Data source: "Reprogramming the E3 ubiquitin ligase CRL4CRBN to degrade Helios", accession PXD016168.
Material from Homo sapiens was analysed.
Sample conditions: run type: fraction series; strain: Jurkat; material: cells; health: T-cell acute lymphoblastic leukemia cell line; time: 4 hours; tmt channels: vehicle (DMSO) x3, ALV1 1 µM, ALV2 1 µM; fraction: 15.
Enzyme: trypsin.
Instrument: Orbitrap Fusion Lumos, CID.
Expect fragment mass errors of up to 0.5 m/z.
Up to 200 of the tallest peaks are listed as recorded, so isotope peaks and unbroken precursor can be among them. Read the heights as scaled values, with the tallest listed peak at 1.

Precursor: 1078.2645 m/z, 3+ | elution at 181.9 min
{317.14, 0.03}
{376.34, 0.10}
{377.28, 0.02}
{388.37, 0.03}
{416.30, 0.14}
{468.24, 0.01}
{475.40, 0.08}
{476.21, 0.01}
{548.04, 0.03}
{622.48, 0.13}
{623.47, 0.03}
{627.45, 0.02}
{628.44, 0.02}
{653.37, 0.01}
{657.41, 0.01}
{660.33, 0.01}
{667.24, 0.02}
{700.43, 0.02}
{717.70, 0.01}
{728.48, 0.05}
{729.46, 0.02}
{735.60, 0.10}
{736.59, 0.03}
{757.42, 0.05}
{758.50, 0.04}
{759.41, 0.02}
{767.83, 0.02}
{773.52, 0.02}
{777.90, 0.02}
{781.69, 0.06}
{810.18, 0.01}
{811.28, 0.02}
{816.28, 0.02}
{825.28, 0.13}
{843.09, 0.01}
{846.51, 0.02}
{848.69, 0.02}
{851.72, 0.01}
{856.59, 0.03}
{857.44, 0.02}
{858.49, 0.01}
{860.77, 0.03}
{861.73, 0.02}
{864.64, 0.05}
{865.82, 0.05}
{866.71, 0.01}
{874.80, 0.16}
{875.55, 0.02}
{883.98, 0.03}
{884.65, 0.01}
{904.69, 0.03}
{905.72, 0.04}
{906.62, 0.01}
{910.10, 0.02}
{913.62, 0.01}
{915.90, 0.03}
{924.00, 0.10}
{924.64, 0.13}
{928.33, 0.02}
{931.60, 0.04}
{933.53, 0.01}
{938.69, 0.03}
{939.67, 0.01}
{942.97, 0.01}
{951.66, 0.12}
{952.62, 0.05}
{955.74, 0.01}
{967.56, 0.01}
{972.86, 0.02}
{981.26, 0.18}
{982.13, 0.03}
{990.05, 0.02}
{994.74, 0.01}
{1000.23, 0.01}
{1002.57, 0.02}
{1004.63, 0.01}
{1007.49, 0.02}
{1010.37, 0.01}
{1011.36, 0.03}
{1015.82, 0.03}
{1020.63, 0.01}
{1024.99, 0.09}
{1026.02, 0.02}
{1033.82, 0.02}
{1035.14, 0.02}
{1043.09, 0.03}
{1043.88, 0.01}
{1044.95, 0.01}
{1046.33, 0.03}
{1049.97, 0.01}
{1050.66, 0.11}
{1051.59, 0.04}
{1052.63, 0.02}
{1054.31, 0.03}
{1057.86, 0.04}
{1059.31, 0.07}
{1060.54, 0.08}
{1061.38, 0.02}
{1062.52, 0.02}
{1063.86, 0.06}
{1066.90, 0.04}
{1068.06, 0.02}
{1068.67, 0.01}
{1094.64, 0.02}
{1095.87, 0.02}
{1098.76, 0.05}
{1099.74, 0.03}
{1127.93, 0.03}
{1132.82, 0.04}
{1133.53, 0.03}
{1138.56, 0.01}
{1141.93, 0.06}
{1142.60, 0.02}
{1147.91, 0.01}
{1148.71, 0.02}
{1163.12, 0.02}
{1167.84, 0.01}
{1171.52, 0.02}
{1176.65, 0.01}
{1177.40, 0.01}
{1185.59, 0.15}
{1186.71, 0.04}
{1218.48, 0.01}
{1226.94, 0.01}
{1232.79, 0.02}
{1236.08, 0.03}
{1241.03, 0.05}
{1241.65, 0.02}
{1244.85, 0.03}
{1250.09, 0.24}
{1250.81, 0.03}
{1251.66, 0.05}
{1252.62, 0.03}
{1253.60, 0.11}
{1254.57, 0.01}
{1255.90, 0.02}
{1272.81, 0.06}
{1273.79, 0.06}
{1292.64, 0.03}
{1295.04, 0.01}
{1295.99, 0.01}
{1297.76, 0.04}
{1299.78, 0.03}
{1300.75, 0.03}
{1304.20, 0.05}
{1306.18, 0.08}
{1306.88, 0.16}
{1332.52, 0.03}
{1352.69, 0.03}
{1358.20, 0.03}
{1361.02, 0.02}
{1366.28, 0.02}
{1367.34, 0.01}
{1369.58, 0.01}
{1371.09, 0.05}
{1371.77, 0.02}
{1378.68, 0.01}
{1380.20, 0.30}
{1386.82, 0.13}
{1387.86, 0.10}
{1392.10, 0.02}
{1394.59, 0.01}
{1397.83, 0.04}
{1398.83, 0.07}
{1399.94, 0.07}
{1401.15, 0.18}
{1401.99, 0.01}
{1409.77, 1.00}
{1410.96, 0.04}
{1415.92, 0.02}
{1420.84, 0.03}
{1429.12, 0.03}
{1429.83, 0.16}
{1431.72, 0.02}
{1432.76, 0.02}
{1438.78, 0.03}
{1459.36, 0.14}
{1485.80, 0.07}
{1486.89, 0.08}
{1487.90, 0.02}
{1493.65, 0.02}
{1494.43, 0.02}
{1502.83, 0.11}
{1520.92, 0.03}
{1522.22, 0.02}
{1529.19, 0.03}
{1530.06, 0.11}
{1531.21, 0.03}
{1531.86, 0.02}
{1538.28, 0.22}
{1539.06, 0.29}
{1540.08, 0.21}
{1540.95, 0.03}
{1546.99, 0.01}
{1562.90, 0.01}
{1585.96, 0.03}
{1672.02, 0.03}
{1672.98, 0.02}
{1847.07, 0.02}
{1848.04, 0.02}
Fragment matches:
376.34,y1
377.28,y1+i
388.37,a2
416.30,b2
475.40,y2
476.21,y2+i
622.48,y3
623.47,y3+i
728.48,b5
729.46,b5+i
735.60,y4
736.59,y4+i
781.69,b12(2+)
825.28,b13(2+)
864.64,y5
874.80,b14(2+)
924.00,b15(2+)
938.69,b7
939.67,b7+i
951.66,y6
952.62,y6+i
981.26,b16(2+)
1024.99,b17(2+)
1094.64,b8
1098.76,y7
1099.74,y7+i
1185.59,y8 or b20(2+)
1250.09,b21(2+)
1253.60,y20(2+)
1272.81,y9
1273.79,y9+i
1380.20,b23(2+)
1386.82,y10
1387.86,y10+i
1485.80,y11
1486.89,y11+i
1672.02,y13
1672.98,y13+i
Putative peptide: [+229.1629]-SVPNTPLRPNQQSVVNSSFSELFVK[+229.1629]
Estimated confidence: very high
Modified residues: a TMT 6/10/11-plex tag on the N-terminus and a TMT 6/10/11-plex tag on K25; Precursor mass error: +1.8 ppm; Bonds covered: 17 of 24; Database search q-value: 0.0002; Neutral mass: 3231.772 Da